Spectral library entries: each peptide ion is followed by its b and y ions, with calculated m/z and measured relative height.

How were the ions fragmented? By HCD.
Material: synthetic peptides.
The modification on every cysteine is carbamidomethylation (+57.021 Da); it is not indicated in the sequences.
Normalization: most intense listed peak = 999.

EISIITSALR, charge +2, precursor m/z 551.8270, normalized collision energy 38
175.12 227 y1
243.13 147 b2
288.20 35 y2
330.17 79 b3
359.24 53 y3
443.25 13 b4
446.27 209 y4
547.32 775 y5
660.40 999 y6
773.49 194 y7
860.52 879 y8
973.60 6 y9

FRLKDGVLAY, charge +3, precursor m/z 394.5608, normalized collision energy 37
182.08 999 y1
253.12 102 y2
304.18 216 b2
330.70 29 b5^2
359.21 96 b6^2
383.21 17 y7^2
408.74 26 b7^2
417.26 50 b3
545.36 156 b4
660.38 254 b5
717.40 183 b6
816.47 96 b7

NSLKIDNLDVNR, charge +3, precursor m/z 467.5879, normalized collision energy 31
175.12 219 y1
202.08 60 b2
289.16 166 y2
388.23 515 y3
503.26 999 y4
543.80 71 y9^2
556.35 28 b5
600.34 32 y10^2
616.34 143 y5
643.86 23 y11^2
671.37 108 b6
730.38 86 y6
785.42 118 b7
845.41 138 y7
958.50 152 y8

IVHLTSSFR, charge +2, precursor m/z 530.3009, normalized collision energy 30
175.12 200 y1
213.16 40 b2
350.22 266 b3
409.22 14 y3
424.22 999 y7^2
463.30 43 b4
473.76 116 y8^2
496.25 75 y4
597.30 497 y5
710.38 506 y6
847.44 269 y7

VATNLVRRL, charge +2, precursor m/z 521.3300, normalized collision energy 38
132.10 971 y1
171.11 999 b2
272.16 148 b3
288.20 236 y2
328.73 110 y5^2
385.75 134 y6^2
436.28 378 y7^2
455.78 417 b8^2
471.80 569 y8^2
543.37 103 y4
754.46 463 b7
871.55 175 y7
942.58 122 y8

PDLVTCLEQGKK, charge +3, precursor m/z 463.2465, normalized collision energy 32
147.11 299 y1
213.09 833 b2
230.65 22 y4^2
275.21 138 y2
295.17 28 y5^2
326.17 999 b3
332.23 450 y3
351.71 72 y6^2
425.24 632 b4
431.73 192 y7^2
460.29 474 y4
482.25 380 y8^2
526.29 230 b5
531.78 192 y9^2
588.33 98 y10^2
589.33 816 y5
645.84 119 y11^2
686.32 190 b6
702.41 511 y6
799.40 30 b7
862.45 276 y7
928.44 14 b8
963.49 459 y8
1062.56 100 y9

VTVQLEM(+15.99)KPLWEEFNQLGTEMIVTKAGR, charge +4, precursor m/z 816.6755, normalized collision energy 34
175.12 195 y1
201.12 923 b2
216.14 39 y4^2
232.14 185 y2
266.66 28 y5^2
300.19 29 b3
303.18 384 y3
316.20 71 y6^2
372.74 83 y7^2
428.25 202 b4
431.27 267 y4
438.26 134 y8^2
502.78 77 y9^2
532.32 689 y5
541.33 65 b5
553.31 157 y10^2
581.82 369 y11^2
631.39 842 y6
638.36 262 y12^2
670.38 49 b6
671.37 46 b11^2
702.39 94 y13^2
735.89 42 b12^2
744.47 510 y7
759.41 174 y14^2
800.41 33 b13^2
832.94 134 y15^2
865.44 67 y22^3
875.51 451 y8
897.46 120 y16^2
945.51 45 b8
961.99 49 y17^2
1004.56 258 y9
1055.03 58 y18^2
1055.54 70 y27^3
1105.60 200 y10
1111.57 35 y19^2
1155.64 76 b10
1160.09 203 y20^2
1162.62 999 y11
1224.14 38 y21^2
1275.71 356 y12
1403.77 67 y13
1517.81 59 y14

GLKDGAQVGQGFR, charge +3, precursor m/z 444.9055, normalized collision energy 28
171.11 90 b2
175.12 133 y1
271.65 27 b6^2
322.19 65 y2
335.68 104 b7^2
379.21 325 y3
385.21 56 b8^2
414.23 35 b4
507.27 249 y4
542.29 195 b6
564.29 999 y5
581.80 126 y11^2
663.36 328 y6
670.35 368 b7
769.42 39 b8
791.42 35 y7

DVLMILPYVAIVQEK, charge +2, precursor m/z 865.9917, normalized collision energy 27
147.11 4 y1
215.10 130 b2
276.16 7 y2
328.19 429 b3
404.21 32 y3
459.23 423 b4
503.28 55 y4
523.80 36 y9^2
572.31 391 b5
580.34 31 y10^2
616.37 27 y5
685.40 114 b6
687.40 46 y6
786.47 24 y7
949.54 26 y8
1044.58 4 b9
1046.59 999 y9
1159.67 407 y10
1272.76 157 y11
1403.80 68 y12
1516.88 9 y13

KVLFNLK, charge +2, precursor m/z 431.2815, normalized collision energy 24
147.11 122 y1
228.17 87 b2
260.20 51 y2
261.16 5 y4^2
301.69 3 b5^2
317.70 5 y5^2
341.25 30 b3
374.24 66 y3
488.32 13 b4
521.31 172 y4
602.37 27 b5
634.39 999 y5
715.45 67 b6
733.46 751 y6

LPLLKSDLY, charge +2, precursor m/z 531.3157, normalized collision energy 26
182.08 147 y1
211.14 131 b2
295.17 26 y2
324.23 52 b3
384.24 32 b7^2
410.19 1 y3
426.25 24 y7^2
437.31 20 b4
440.78 44 b8^2
474.77 999 y8^2
497.22 4 y4
565.41 7 b5
625.32 44 y5
652.44 2 b6
738.40 75 y6
767.47 40 b7
851.49 120 y7
880.55 54 b8
948.54 71 y8

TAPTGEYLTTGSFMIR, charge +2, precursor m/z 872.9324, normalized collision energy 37
173.09 88 b2
175.12 285 y1
270.14 26 b3
288.20 67 y2
419.24 62 y3
428.21 14 b5
557.26 10 b6
566.31 57 y4
653.34 82 y5
710.37 337 y6
738.36 21 y13^2
786.89 22 y14^2
811.41 443 y7
833.40 10 b8
912.46 999 y8
1025.54 676 y9
1188.61 602 y10
1317.65 149 y11
1374.67 477 y12
1475.72 286 y13
1572.77 106 y14